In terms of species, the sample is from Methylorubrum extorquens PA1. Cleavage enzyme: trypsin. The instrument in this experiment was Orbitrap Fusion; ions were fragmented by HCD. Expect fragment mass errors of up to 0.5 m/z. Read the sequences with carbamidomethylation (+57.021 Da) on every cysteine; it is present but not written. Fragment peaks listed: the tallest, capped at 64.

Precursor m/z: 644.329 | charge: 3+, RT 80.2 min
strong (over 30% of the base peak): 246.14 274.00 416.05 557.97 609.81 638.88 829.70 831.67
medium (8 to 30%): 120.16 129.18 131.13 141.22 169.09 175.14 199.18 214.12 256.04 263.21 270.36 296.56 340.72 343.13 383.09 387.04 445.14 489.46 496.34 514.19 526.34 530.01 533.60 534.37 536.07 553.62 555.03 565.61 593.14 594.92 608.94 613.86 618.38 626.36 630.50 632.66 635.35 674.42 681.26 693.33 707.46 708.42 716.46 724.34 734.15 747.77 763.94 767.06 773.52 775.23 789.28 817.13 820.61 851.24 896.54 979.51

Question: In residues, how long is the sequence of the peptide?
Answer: The peptide has 17 residues.

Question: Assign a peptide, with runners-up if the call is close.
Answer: ICILFDGTDTDALLHAR
Confidence: 99%

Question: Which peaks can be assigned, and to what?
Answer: b2 (274.00) | y15^2 (829.70) | y2 (246.14) | y4 (496.34) | y8 (896.54) | y13^2 (716.46) | b11^2 (626.36) | b3 (387.04) | imm(F) (120.16) | b2-18 (256.04) | b14^2 (775.23) | y1 (175.14) | y3 (383.09)